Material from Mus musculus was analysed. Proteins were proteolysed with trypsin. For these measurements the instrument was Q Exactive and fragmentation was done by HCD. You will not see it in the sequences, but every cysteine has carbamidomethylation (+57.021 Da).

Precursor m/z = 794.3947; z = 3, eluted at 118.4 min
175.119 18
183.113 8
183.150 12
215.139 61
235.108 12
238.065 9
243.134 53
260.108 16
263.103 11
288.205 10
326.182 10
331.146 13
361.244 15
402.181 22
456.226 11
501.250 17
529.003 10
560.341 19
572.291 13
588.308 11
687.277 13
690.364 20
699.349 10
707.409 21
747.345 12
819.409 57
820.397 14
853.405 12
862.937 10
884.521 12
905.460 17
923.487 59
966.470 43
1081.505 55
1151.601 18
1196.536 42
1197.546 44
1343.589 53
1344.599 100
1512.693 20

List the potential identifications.
AGMAAVASPISNCDLESFAQTLK
Probability correct: 99%

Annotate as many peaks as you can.
b3 260.108, b4 331.146, y3 361.244, b5 402.181, b6 501.250, y5 560.341, b7 572.291, internal PISNCD 687.277, y6 707.409, y15-NH3++ 853.405, y8-H2O 905.460, y8 923.487, y10 1151.601, y13 1512.693
Another precursor seems to contribute: IEFDDFEECLLR (2+, m/z 793.37): y1 175.119, b2 243.134, y2 288.205, y5 690.364, y6 819.409, y7 966.470, y8 1081.505, y10 1343.589